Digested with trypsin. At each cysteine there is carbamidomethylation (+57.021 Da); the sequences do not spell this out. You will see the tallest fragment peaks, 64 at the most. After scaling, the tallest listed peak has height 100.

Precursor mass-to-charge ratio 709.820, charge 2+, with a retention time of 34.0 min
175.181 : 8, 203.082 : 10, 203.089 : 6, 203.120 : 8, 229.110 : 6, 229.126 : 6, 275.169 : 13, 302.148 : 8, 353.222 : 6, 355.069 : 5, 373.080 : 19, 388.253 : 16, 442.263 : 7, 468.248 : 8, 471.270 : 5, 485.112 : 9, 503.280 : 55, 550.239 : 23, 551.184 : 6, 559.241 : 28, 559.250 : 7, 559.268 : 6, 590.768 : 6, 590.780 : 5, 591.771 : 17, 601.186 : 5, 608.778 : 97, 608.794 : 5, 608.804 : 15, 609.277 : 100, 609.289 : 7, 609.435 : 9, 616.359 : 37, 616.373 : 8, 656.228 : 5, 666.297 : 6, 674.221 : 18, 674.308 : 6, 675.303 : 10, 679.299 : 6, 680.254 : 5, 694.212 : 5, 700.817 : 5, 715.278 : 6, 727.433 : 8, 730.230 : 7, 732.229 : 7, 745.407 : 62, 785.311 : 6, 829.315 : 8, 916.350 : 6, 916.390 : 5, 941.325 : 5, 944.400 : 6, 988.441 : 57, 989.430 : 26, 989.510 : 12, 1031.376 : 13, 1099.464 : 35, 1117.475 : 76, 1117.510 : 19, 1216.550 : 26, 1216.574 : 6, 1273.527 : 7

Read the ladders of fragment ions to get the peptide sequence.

The precursor at m/z 709.820 with charge 2+ has a neutral mass of 1417.625 Da.

y series, read from the C-terminus, starting from water plus a proton (19.018):
y2 275.169: +256.151 = possibly K + Q (order not shown)
y3 388.253: +113.084 = L/I
y4 503.280: +115.027 = D
y5 616.373: +113.093 = L/I
y6 745.407: +129.034 = E
y7 988.441: +243.034 = Y(+79.97)
y8 1117.475: +129.034 = E
y9 1216.550: +99.075 = V
Whole peptide (MH+) minus the last y ion: 202.08 = possibly A + M, or T + T (order not shown)

b-ion series, N-terminus onward, starting at 1.007 (a proton):
b2 203.082: +202.075 = possibly A + M, or D + S (order not shown)
b3 302.148: +99.066 = V
b(n) 674.221: +372.073 = residues not identified by this step
b(n) 916.350: +242.129 = possibly E + L/I, or K + N (order not shown)
b(n) 1031.376: +115.026 = D
Delta mass, final b ion to full peptide (MH+ minus water): 369.25 = residues not identified by this step

These singly charged ions give only part of the sequence: <gap 202.075>VEY(ph)ELDL<gap 256.151>. Any L could be I.

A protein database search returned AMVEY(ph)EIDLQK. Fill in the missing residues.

AM accounts for the 202.075 gap (calc. 202.078).
QK accounts for the 256.151 gap (calc. 256.154).
Total: 1417.620 Da calculated, 1417.625 Da from the precursor.

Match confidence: firm
Peak labels: 609.28 = y9++ isotope, 608.78 = y9++, 1117.48 = y8, 745.41 = y6, 988.44 = y7, 503.28 = y4, 1099.46 = y8-H2O, 559.24 = y8++, 1216.55 = y9, 550.24 = y8-H2O++, 373.08 = internal EY(ph), 674.22 = b5, 388.25 = y3, 275.17 = y2, 1031.38 = b8, 203.08 = b2, 302.15 = b3, 616.37 = y5, 916.35 = b7, 674.31 = y10++, 601.19 = internal VEY(ph)E, 700.82 = p-H2O++, 355.07 = internal EY(ph)-H2O